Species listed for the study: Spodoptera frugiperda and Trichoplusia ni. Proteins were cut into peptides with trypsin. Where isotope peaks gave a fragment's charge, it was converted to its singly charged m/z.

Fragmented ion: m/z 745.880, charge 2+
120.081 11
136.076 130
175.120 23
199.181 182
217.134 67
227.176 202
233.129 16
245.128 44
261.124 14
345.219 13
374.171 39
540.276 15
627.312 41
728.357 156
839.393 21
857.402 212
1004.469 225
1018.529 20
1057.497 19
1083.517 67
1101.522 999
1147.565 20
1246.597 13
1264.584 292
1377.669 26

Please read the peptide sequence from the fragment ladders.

The neutral mass is 1489.745 Da for the 2+ precursor at m/z 745.880.

Reading the y ions from the C-terminus, with water plus a proton (19.018) as the start:
y1 175.120: +156.102 = R
y 540.276: +365.156 = a gap that this step does not resolve
y 627.312: +87.036 = S
y 728.357: +101.045 = T
y 857.402: +129.045 = E
y 1004.469: +147.067 = F
y 1101.522: +97.053 = P
y 1264.584: +163.062 = Y
y 1377.669: +113.085 = L/I
Beyond the last y ion, up to the whole peptide (MH+): 113.08 = L/I

The steps fix LLYPFETS[365.156]R, where a mass stands for residues that they leave open. Read L as L or I.

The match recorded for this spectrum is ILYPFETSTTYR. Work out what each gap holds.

Gap 365.156 -> TTY (365.159)
Total: 1489.745 Da calculated, 1489.745 Da from the precursor.

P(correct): 0.99
Ions assigned:
120.081	imm. F
136.076	imm. Y
175.120	y1
199.181	a2
217.134	int. PF-CO
227.176	b2
233.129	int. YP-CO
245.128	int. PF
261.124	int. YP
374.171	int. PFE
540.276	y4
627.312	y5
728.357	y6
839.393	y7-H2O
857.402	y7
1004.469	y8
1083.517	y9-H2O
1101.522	y9
1264.584	y10
1377.669	y11